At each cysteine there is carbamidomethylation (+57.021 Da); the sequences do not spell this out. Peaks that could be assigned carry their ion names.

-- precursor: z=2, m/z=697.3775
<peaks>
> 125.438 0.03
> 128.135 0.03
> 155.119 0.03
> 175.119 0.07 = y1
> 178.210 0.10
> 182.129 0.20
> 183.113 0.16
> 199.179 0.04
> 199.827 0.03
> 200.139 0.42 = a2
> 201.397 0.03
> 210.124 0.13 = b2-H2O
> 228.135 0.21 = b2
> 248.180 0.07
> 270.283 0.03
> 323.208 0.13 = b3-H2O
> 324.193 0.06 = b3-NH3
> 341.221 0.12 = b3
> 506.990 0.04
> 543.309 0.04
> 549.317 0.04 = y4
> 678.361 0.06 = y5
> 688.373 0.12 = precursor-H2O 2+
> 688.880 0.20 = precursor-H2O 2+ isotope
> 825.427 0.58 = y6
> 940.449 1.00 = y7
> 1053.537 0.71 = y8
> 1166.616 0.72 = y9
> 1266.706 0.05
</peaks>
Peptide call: QVLLDFENLFR
Chance of being right: 99%
Elemental formula: C65H100N16O18
Theoretical neutral mass: 1392.7402 Da
Error: +0.2 ppm
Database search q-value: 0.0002
Order not fixed by the main ion series: Q1-V2, N8-F10

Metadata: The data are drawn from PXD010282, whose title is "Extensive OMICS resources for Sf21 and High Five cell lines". Species listed for the study: Spodoptera frugiperda and Trichoplusia ni. Experimental condition: strain: High Five; material: cells; extract: tryptic peptides, high pH reversed-phase prefractionated; method: MaxQuant Andromeda peak list, HCD FTMS. The digesting enzyme was trypsin. Fragment peaks have been charge-reduced to 1+ wherever their charge could be determined.